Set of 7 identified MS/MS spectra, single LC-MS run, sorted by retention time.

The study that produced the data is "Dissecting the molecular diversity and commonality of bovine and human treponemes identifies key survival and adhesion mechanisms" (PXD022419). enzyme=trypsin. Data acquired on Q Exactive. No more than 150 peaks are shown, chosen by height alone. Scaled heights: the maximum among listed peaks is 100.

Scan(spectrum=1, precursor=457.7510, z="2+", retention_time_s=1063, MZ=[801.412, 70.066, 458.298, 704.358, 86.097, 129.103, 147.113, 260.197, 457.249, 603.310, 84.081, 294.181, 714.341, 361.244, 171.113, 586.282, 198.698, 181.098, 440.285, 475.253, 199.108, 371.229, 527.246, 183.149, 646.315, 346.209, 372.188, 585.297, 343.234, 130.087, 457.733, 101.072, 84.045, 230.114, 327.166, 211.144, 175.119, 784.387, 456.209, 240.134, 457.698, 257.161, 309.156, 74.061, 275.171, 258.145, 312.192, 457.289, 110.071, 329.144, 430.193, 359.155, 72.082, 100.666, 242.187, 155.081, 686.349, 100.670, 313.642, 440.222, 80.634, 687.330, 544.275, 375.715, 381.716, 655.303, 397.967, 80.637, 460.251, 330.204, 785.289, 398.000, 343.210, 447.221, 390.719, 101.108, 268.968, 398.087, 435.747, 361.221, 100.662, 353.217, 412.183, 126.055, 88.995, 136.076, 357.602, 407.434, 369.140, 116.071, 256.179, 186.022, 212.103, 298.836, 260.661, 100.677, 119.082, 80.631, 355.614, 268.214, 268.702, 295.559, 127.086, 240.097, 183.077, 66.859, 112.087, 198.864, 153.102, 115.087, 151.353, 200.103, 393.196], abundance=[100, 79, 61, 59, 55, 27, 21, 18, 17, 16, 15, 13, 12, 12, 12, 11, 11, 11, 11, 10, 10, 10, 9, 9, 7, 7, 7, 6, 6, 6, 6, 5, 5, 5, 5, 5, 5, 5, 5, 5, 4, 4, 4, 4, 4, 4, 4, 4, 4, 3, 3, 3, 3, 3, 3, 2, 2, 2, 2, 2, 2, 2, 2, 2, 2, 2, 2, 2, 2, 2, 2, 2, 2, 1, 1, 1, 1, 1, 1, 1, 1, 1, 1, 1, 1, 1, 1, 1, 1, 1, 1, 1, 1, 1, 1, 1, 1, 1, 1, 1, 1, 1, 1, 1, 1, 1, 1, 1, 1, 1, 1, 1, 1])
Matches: {"LPTQEAQK": "confident"}
Theoretical neutral mass: 913.4869 Da
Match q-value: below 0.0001
Order taken from the database: none
Fragment assignments:
70.066  Imm-P
74.061  Imm-T
84.045  Imm-E-H2O
84.081  Imm-K-NH3
86.097  Imm-L/I
101.072  Imm-Q
101.108  Imm-K
129.103  y1-H2O
130.087  y1-NH3
147.113  y1
171.113  int(PT-CO)
181.098  int(PT-H2O)
183.149  a2
199.108  int(PT)
200.103  int(AQ)
211.144  b2
212.103  int(TQ-H2O)
230.114  int(TQ)
257.161  y2-H2O
258.145  y2-NH3
275.171  y2
294.181  b3-H2O
309.156  int(PTQ-H2O)
312.192  b3
327.166  int(PTQ)
329.144  int(QEA)
346.209  y3
359.155  int(TQE)
430.193  int(TQEA)
456.209  int(PTQE)
475.253  y4
527.246  int(PTQEA)
585.297  y5-H2O
586.282  y5-NH3
603.310  y5
655.303  int(PTQEAQ)
686.349  y6-H2O
687.330  y6-NH3
704.358  y6
784.387  y7-NH3
801.412  y7

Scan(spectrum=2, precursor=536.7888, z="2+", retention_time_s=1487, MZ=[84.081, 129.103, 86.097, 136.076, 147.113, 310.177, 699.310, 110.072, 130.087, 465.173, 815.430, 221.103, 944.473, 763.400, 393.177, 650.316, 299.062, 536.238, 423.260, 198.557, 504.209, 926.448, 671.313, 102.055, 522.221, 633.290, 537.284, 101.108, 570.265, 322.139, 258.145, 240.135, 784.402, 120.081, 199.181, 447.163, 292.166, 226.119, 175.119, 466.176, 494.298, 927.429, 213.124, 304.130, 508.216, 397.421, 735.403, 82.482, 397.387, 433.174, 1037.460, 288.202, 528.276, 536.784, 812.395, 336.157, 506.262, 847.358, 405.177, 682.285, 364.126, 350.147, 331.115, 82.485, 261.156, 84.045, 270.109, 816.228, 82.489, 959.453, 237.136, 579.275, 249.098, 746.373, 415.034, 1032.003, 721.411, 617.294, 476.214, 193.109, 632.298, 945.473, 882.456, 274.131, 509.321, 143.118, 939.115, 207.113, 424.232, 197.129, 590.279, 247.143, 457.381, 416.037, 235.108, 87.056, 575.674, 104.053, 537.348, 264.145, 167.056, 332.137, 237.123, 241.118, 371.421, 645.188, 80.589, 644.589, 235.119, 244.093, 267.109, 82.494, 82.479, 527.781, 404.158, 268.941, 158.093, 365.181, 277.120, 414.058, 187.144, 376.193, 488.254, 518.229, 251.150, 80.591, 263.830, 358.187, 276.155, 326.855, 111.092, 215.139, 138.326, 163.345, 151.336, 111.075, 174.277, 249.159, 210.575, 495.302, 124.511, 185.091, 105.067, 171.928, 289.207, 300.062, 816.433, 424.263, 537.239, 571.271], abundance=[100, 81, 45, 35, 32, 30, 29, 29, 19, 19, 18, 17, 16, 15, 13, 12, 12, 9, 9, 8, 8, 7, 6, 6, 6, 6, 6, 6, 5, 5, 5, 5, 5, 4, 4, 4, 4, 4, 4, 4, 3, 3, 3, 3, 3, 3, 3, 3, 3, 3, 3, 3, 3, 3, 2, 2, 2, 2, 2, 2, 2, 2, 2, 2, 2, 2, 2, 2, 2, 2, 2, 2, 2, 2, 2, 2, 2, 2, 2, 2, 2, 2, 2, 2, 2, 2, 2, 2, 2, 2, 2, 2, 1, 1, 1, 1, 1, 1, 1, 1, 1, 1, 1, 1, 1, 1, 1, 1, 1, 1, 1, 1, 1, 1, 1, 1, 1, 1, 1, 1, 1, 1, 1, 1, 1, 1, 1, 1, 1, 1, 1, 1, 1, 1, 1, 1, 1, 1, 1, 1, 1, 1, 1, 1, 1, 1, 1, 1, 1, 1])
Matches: {"KEGTYAIYK": "confident"}
Theoretical neutral mass: 1071.5601 Da
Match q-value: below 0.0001
Order taken from the database: G3-Y5
Fragment assignments:
84.045  Imm-E-H2O
84.081  Imm-K-NH3
86.097  Imm-L/I
101.108  a1
102.055  Imm-E
129.103  y1-H2O
130.087  y1-NH3
136.076  Imm-Y
147.113  y1
240.135  b2-H2O
241.118  b2-NH3
258.145  b2
292.166  y2-H2O
304.130  int(GTY-H2O)
310.177  y2
322.139  int(GTY)
336.157  int(TYA)
393.177  int(GTYA)
423.260  y3
424.263  y3 iso1
494.298  y4
495.302  y4 iso1
527.781  parent-H2O^2
528.276  parent-NH3^2
536.784  parent^2
579.275  b5
633.290  b6-NH3
650.316  b6
735.403  a7
746.373  b7-NH3
763.400  b7
815.430  y7
816.433  y7 iso1
944.473  y8
945.473  y8 iso1

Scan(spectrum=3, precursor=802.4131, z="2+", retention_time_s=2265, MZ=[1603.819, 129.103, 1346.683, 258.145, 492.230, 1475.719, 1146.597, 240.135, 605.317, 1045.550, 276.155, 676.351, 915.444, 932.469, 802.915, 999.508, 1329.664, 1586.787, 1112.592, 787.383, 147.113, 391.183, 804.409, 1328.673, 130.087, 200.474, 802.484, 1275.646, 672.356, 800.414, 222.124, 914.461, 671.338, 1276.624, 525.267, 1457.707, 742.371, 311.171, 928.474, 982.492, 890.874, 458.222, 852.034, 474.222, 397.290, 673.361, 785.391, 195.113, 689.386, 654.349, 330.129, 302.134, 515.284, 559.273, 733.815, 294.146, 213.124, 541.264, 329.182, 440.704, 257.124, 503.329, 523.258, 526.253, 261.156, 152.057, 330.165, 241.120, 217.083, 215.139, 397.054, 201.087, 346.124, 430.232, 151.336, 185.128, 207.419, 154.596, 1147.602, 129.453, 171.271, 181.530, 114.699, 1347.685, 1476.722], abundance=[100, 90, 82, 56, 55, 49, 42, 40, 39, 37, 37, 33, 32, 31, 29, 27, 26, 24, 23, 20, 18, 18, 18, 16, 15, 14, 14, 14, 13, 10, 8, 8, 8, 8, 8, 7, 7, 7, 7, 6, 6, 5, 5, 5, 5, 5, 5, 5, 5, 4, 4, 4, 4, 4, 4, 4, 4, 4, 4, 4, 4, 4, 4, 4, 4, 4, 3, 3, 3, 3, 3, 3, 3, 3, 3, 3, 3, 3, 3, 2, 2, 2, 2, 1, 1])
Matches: {"KEAETLQQALTDEK": "confident"}
Theoretical neutral mass: 1602.8101 Da
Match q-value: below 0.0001
Order taken from the database: none
Fragment assignments:
129.103  y1-H2O
130.087  y1-NH3
147.113  y1
185.128  int(AL)
201.087  int(EA)
215.139  int(TL)
217.083  int(TD)
240.135  b2-H2O
241.120  b2-NH3
257.124  int(QQ)
258.145  b2
276.155  y2
302.134  int(AET)
311.171  b3-H2O
329.182  b3
330.129  int(EAE)
330.165  int(LTD)
346.124  int(TDE)
391.183  y3
430.232  a4
458.222  b4
474.222  y4-H2O
492.230  y4
541.264  b5-H2O
559.273  b5
605.317  y5
654.349  b6-H2O
672.356  b6
673.361  b6 iso1
676.351  y6
787.383  y7-NH3
800.414  b7
804.409  y7
914.461  y8-H2O
915.444  y8-NH3
928.474  b8
932.469  y8
982.492  b9-NH3
999.508  b9
1045.550  y9
1112.592  b10
1146.597  y10
1147.602  y10 iso1
1275.646  y11
1328.673  b12
1329.664  y12-NH3
1346.683  y12
1347.685  y12 iso1
1457.707  b13
1475.719  y13
1476.722  y13 iso1
1603.819  parent

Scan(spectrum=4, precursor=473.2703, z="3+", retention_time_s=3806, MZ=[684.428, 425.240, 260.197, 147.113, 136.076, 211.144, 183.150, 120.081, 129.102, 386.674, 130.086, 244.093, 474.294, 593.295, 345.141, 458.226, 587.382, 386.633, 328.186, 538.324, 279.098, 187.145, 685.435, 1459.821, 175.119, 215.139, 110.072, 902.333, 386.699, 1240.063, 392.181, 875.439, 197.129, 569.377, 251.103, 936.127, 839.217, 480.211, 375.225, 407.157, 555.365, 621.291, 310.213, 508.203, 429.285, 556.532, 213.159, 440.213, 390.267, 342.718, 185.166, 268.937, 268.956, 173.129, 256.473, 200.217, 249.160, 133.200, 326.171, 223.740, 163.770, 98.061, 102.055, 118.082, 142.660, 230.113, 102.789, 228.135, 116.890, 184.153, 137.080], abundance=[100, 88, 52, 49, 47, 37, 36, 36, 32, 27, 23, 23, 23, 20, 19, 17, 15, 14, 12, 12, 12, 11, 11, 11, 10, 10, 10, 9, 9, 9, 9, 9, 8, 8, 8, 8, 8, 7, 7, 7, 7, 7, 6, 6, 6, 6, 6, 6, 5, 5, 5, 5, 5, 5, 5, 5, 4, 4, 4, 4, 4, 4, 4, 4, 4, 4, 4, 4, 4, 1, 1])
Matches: {"LTQDYLPLVDIK": "confident"}
Theoretical neutral mass: 1416.7864 Da
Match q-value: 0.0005
Order taken from the database: L1-T2, Q3-D4, L8-V9
Fragment assignments:
129.102  y1-H2O
130.086  y1-NH3
136.076  Imm-Y
137.080  Imm-Y iso1
147.113  y1
187.145  a2
197.129  b2-H2O
215.139  b2
260.197  y2
310.213  int(PLV)
326.171  b3-NH3
328.186  int(LVD)
342.718  y6^2
345.141  int(TQD)
375.225  y3
392.181  int(DYL)
407.157  int(QDY)
425.240  int(PLVD)
440.213  b4-H2O
458.226  b4
508.203  int(TQDY)
538.324  int(PLVDI)
587.382  y5
593.295  a5
621.291  b5
684.428  y6
685.435  y6 iso1

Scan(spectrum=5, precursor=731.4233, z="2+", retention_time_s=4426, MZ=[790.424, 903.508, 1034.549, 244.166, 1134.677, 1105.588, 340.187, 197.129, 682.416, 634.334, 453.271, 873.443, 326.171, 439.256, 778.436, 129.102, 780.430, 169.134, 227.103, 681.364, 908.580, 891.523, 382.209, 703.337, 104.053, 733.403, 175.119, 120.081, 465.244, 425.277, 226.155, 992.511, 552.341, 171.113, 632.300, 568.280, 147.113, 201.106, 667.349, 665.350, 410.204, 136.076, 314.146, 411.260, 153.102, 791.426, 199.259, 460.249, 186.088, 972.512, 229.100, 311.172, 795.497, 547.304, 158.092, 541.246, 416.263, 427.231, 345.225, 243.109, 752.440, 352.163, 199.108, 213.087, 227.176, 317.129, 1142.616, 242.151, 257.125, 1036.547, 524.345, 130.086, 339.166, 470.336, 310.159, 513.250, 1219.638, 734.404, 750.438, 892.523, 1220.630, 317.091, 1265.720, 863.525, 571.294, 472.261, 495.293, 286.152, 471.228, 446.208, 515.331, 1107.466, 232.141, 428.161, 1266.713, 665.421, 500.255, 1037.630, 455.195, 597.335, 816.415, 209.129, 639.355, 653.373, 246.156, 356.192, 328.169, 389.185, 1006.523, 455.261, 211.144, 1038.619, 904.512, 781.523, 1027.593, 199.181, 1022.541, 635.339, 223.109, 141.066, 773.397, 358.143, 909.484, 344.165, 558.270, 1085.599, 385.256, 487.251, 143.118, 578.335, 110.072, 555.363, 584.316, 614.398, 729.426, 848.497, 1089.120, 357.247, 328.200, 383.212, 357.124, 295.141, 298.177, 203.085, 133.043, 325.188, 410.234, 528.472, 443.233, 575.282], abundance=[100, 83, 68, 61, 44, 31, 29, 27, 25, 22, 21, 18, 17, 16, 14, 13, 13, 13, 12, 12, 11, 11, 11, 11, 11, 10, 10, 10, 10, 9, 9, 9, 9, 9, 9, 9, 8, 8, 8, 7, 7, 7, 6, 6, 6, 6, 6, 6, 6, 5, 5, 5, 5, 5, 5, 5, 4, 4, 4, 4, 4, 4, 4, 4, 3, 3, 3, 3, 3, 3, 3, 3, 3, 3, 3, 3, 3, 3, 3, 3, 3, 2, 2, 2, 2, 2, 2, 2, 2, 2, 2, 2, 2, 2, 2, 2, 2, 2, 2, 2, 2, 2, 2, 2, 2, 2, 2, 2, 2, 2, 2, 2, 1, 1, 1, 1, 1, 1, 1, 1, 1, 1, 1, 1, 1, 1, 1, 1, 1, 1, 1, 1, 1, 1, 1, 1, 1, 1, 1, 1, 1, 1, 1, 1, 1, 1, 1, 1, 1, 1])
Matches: {"VPMPELIPDLIPK": "confident"}
Theoretical neutral mass: 1460.8313 Da
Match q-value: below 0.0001
Order taken from the database: V1-P2, P8-D9
Fragment assignments:
104.053  Imm-M
129.102  y1-H2O
130.086  y1-NH3
147.113  y1
169.134  a2
197.129  b2
226.155  y2-H2O
244.166  y2
310.159  b3-H2O
326.171  int(IPD)
328.169  b3
340.187  int(PEL)
357.247  y3
358.143  int(MPE)
439.256  int(LIPD)
453.271  int(PELI)
455.195  int(PMPE)
470.336  y4
471.228  int(MPEL)
568.280  int(PMPEL)
639.355  a6
665.350  int(PELIPD)
667.349  b6
681.364  int(PMPELI)
682.416  y6
752.440  a7
780.430  b7
795.497  y7
908.580  y8
992.511  b9
1037.630  y9
1105.588  b10
1134.677  y10
1265.720  y11
1266.713  y11 iso1
Looks chimeric with: LGANAMLGVSMAVAR, charge 2, m/z 730.89; its peaks: b2 171.113, y1 175.119, b3 242.151, y2 246.156, y3 345.225, b4 356.192, y4 416.263, b5 427.231, y5 547.304, b6 558.270, y6 634.334, y7 733.403, y8 790.424, y9 903.508, y10 1034.549

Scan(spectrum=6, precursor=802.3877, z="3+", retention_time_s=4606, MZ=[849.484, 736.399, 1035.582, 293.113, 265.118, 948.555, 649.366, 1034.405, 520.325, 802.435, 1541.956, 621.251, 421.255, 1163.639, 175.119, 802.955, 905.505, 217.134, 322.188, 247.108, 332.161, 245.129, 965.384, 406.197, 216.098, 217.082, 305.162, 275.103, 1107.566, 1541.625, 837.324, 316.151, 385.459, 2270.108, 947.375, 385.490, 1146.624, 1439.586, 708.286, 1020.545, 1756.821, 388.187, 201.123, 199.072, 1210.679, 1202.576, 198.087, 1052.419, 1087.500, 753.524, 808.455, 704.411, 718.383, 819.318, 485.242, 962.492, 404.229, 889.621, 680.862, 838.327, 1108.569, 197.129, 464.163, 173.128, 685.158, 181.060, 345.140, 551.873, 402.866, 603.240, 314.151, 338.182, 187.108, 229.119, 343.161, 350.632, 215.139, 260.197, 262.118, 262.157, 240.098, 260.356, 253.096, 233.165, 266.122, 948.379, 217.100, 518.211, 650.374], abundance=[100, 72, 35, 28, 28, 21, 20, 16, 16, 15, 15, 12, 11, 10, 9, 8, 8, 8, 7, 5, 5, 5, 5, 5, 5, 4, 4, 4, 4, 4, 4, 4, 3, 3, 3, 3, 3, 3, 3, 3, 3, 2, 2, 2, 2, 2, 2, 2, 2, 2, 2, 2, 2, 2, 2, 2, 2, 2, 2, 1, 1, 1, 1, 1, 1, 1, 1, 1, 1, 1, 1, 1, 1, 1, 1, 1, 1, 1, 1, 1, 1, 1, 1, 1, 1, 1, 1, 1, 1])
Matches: {"EYLPFSSSDSEQSVLSEVVFR": "confident"}
Theoretical neutral mass: 2404.1434 Da
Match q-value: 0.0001
Order taken from the database: E1-Y2, P4-E11
Fragment assignments:
173.128  int(LS-CO)
175.119  y1
187.108  int(SV)
198.087  int(QS-H2O)
199.072  int(SE-H2O)
201.123  int(LS)
216.098  int(QS)
217.082  int(SE)
217.100  int(QS) iso1
217.134  int(PF-CO)
229.119  int(EV)
245.129  int(PF)
265.118  a2
266.122  a2 iso1
275.103  b2-H2O
293.113  b2
305.162  y2-NH3
314.151  int(PFS-H2O)
316.151  int(SEV)
322.188  y2
332.161  int(PFS)
345.140  int(SEQ)
388.187  b3-H2O
404.229  y3-NH3
406.197  b3
421.255  y3
485.242  b4-H2O
520.325  y4
621.251  int(PFSSSD)
649.366  y5
650.374  y5 iso1
718.383  y6-H2O
736.399  y6
849.484  y7
948.555  y8
1035.582  y9
1146.624  y10-NH3
1163.639  y10
1439.586  b13-H2O

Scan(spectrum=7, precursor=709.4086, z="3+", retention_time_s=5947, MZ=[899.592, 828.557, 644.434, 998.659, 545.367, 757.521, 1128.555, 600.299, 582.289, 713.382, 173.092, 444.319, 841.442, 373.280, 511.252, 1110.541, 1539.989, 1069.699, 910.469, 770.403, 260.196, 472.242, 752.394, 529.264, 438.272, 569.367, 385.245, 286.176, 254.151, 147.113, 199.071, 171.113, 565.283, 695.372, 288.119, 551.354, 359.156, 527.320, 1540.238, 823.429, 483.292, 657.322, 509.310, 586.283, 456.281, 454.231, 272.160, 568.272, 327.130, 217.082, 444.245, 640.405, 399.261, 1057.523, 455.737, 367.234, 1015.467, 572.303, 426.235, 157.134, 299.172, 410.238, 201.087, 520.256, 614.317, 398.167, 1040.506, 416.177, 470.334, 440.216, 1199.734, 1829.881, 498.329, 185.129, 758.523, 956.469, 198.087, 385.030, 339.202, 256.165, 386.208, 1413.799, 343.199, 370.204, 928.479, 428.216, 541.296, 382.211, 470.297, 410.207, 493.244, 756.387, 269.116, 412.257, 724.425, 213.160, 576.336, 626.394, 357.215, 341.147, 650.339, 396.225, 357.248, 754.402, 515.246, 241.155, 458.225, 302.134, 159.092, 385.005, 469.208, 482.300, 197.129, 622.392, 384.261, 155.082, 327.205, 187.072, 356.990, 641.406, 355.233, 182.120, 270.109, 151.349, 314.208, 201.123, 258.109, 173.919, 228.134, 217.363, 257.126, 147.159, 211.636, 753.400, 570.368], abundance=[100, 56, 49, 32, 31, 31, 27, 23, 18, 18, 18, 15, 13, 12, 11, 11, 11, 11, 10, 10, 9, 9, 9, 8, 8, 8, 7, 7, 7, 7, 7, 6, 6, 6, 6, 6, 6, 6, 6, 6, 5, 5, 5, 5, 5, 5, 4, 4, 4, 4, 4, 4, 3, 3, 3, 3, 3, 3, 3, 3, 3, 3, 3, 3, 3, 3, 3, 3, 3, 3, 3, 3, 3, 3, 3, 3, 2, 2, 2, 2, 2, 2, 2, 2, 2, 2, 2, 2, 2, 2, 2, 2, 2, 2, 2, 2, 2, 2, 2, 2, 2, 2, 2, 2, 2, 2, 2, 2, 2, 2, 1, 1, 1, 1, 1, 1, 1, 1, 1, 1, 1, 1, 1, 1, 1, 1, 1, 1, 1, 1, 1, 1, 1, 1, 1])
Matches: {"TAEGLGAIGASEAVAALVTALLK": "confident"}
Theoretical neutral mass: 2125.1994 Da
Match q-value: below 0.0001
Order taken from the database: T1-A2
Fragment assignments:
147.113  y1
155.082  b2-H2O
157.134  int(AI-CO)
171.113  int(GL)
173.092  b2
185.129  int(AI)
187.072  int(EG)
199.071  int(SE-H2O)
201.087  int(AE)
201.123  int(VT)
213.160  int(LV)
217.082  int(SE)
228.134  int(GLG)
254.151  int(VTA-H2O)
256.165  int(AAL)
258.109  int(AEG)
260.196  y2
270.109  int(ASE-H2O)
272.160  int(VTA)
286.176  int(TAL)
288.119  int(ASE)
299.172  int(GLGA)
302.134  b3
314.208  y6-NH3^2
341.147  b4-H2O
355.233  int(LGAI)
359.156  b4
373.280  y3
385.245  int(ALVT)
399.261  int(TALL)
444.245  a5
444.319  y4
454.231  b5-H2O
472.242  b5
511.252  b6-H2O
529.264  b6
545.367  y5
572.303  a7
582.289  b7-H2O
600.299  b7
644.434  y6
695.372  b8-H2O
713.382  b8
752.394  b9-H2O
753.400  b9-H2O iso1
757.521  y7
758.523  y7 iso1
770.403  b9
823.429  b10-H2O
828.557  y8
841.442  b10
899.592  y9
910.469  b11-H2O
928.479  b11
998.659  y10
1057.523  b12
1069.699  y11
1110.541  b13-H2O
1128.555  b13